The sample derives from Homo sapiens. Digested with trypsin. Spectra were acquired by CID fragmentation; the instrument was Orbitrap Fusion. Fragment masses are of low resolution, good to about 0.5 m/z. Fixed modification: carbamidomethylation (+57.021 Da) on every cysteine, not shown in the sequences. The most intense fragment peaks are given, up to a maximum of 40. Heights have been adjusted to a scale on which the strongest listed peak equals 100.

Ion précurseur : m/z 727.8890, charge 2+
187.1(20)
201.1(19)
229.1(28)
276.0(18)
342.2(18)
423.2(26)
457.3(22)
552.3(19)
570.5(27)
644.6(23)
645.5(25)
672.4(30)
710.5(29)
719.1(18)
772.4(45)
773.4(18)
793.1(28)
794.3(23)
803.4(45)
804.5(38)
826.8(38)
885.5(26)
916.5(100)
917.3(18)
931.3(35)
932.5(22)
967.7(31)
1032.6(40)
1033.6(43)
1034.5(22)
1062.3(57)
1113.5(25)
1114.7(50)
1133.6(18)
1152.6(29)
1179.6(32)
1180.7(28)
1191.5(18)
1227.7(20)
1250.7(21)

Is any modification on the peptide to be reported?
No, none.

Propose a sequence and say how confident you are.
EVIDLLKPDQVEG
ID confidence: near certain, 99%

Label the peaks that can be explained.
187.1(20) y2-18
201.1(19) a2
229.1(28) b2
276.0(18) ?
342.2(18) b3
423.2(26) ?
457.3(22) b4
552.3(19) b5-18
570.5(27) b5
644.6(23) ?
645.5(25) ?
672.4(30) ?
710.5(29) ?
719.1(18) prec-18^2
772.4(45) y7
773.4(18) y7 M+1
793.1(28) ?
794.3(23) ?
803.4(45) ?
804.5(38) ?
826.8(38) ?
885.5(26) y8
916.5(100) ?
917.3(18) ?
931.3(35) ?
932.5(22) ?
967.7(31) ?
1032.6(40) ?
1033.6(43) ?
1034.5(22) ?
1062.3(57) ?
1113.5(25) y10
1114.7(50) ?
1133.6(18) b10-18
1152.6(29) ?
1179.6(32) ?
1180.7(28) ?
1191.5(18) ?
1227.7(20) ?
1250.7(21) b11

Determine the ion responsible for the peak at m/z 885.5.
m/z 885.5 is assigned as y8, that is, the last 8 residues (LKPDQVEG), charge 1+.

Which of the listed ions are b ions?
b2, b3, b4, b5 and b11.